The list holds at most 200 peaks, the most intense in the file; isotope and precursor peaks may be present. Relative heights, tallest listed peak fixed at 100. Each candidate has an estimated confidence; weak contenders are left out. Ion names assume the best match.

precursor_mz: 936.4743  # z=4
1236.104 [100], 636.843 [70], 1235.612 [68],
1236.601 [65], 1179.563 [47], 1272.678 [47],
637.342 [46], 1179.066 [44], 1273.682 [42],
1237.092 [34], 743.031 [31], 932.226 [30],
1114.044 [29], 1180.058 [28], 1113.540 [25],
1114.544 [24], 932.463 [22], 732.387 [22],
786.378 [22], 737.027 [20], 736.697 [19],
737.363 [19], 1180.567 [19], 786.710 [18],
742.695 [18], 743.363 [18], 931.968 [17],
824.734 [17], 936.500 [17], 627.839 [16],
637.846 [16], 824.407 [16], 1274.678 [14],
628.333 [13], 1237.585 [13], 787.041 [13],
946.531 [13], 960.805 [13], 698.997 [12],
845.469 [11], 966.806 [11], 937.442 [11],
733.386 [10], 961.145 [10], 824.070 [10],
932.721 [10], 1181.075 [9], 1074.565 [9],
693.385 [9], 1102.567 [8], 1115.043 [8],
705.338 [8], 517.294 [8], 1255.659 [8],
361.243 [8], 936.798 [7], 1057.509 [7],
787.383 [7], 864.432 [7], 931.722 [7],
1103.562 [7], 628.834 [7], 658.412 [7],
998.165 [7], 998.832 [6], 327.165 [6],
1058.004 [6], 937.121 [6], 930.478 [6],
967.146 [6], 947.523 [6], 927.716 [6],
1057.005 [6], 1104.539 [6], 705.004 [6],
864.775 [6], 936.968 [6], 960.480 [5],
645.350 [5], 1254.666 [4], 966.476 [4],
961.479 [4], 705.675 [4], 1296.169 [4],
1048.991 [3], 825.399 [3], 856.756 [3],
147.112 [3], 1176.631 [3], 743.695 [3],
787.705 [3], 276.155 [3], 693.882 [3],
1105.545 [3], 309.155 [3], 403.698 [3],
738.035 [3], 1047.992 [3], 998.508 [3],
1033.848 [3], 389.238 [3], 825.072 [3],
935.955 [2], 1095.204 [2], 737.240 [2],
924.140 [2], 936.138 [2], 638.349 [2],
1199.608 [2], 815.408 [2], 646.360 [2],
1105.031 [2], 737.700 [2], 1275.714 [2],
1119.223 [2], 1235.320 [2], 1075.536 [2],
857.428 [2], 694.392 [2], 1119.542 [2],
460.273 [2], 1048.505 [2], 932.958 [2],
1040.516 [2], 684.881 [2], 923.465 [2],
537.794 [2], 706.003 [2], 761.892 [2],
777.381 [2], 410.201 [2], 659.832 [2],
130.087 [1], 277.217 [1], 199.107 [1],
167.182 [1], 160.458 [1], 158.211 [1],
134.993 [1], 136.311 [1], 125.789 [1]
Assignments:
- y1, 147.112
- y2, 276.155
- y3, 389.238
- y4, 460.273
- y5, 517.294
- y6, 645.350
- y7, 732.387
- y8, 845.469
- y9, 946.531
- y10, 1074.565
- y10 2+, 537.794
- y12, 1272.678
- y12 2+, 636.843
- y13 2+, 693.385
- y27 3+, 923.465
- b21 2+, 1057.005
- b21 3+, 705.004
- b22 2+, 1113.540
- b22 3+, 742.695
- b23 2+, 1179.066
- b23 3+, 786.378
- b24 2+, 1235.612
- b24 3+, 824.070
- b28 3+, 966.476
- y1-NH3, 130.087
- y6-NH3, 628.333
- y12-H2O, 1254.666
- y12-NH3, 1255.659
- y12-H2O 2+, 627.839
- y13-NH3 2+, 684.881
- b21-H2O 2+, 1047.992
- b22-H2O 2+, 1104.539
- precursor-H2O 4+, 931.722
- precursor-NH3 4+, 931.968
- internal-PT, 199.107
- internal-PTQ-H2O, 309.155
- internal-PTQ, 327.165
- y12 2+ isotope, 637.342
- y12 2+ 2nd isotope, 637.846
- y12 2+ 3rd isotope, 638.349
- y13 2+ isotope, 693.882
- b21 3+ isotope, 705.338
- b21 3+ 2nd isotope, 705.675
- b21 3+ 3rd isotope, 706.003
- y7 isotope, 733.386
- b22 3+ isotope, 743.031
- b22 3+ 2nd isotope, 743.363
- b22 3+ 3rd isotope, 743.695
- b23 3+ isotope, 786.710
- b23 3+ 2nd isotope, 787.041
- b23 3+ 3rd isotope, 787.383
- b24 3+ isotope, 824.407
- b24 3+ 2nd isotope, 824.734
- b24 3+ 3rd isotope, 825.072
- precursor-NH3 4+ isotope, 932.226
- b28 3+ isotope, 966.806
- b28 3+ 2nd isotope, 967.146
- b21 2+ isotope, 1057.509
- b21 2+ 2nd isotope, 1058.004
- b22 2+ isotope, 1114.044
- b22 2+ 2nd isotope, 1114.544
- b22 2+ 3rd isotope, 1115.043
- b23 2+ isotope, 1179.563
- b23 2+ 2nd isotope, 1180.058
- b23 2+ 3rd isotope, 1180.567
- b24 2+ isotope, 1236.104
- b24 2+ 2nd isotope, 1236.601
- y12 isotope, 1273.682
- y12 2nd isotope, 1274.678
Top hit: VISHAISEHVEDAGVHSGDATLMLPTQTISQGAIEK isolated at M+1
Chance of being right: 90%
Modifications: none
Share of listed intensity explained: 74%
Backbone bonds with an ion: 15 of 35
Source protein: Carbamoyl-phosphate synthase [ammonia], mitochondrial (CPS1, P31327)
Organism: Homo sapiens
Measured neutral mass: 3741.868 Da (M+1 peak)
Order not shown by the fragments: V1-H9, V10-T21, P25-T26

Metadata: The analysed material came from Homo sapiens. Protein cleavage by trypsin. Peptide fragmentation: HCD.